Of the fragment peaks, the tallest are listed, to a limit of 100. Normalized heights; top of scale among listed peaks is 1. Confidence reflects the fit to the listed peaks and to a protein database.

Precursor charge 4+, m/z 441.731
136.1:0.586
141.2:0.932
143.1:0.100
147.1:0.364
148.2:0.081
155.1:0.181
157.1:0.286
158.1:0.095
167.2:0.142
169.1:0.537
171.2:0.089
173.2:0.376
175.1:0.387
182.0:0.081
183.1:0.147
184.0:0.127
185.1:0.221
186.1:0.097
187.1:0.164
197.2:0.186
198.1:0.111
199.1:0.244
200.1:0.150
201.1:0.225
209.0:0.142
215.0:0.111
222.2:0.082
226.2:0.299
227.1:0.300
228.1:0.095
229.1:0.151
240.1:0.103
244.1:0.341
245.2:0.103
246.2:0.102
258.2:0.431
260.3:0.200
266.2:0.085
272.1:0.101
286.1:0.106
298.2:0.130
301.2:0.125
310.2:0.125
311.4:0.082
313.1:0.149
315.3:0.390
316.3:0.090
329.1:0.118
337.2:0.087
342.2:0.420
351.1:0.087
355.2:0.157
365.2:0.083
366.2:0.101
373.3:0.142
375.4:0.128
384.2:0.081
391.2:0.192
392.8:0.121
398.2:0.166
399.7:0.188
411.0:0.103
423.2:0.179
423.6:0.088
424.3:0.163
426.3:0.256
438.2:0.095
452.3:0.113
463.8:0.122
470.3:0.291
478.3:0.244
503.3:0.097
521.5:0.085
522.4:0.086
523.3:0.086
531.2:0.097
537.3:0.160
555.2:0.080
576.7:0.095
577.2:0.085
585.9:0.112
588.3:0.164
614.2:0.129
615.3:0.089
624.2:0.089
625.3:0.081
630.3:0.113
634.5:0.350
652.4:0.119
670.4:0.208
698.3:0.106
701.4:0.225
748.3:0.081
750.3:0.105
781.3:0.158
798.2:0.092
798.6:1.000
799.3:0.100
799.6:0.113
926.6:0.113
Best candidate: APAEGAPEDKPAVRPMK 0.99
PTMs: none; Intensity explained: 25%; From protein: ADP,ATP carrier protein (AB1Y20_022401, A0AB34JJH5); Residues: 57-73; Species: Prymnesium parvum; Cleavage: one end was not made by the enzyme
Annotation:
147.1,y1
531.2,y4
630.3,y5
701.4,y6
926.6,y8
463.8,y8 2+
521.5,y9 2+
585.9,y10 2+
634.5,y11 2+
169.1,b2
240.1,b3
426.3,b5
222.2,b3-H2O
141.2,a2
798.6,y15 2+ or y7

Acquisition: The sample analysed here came from Prymnesium parvum. Conditions of this sample: strain: 12B1; material: lyophilized cell pellet; extract: tryptic peptides (urea/SDS lysate). The proteins had been digested by trypsin. Instrument and fragmentation method: Orbitrap Fusion, HCD. Fragment masses are of low resolution, good to about 0.5 m/z.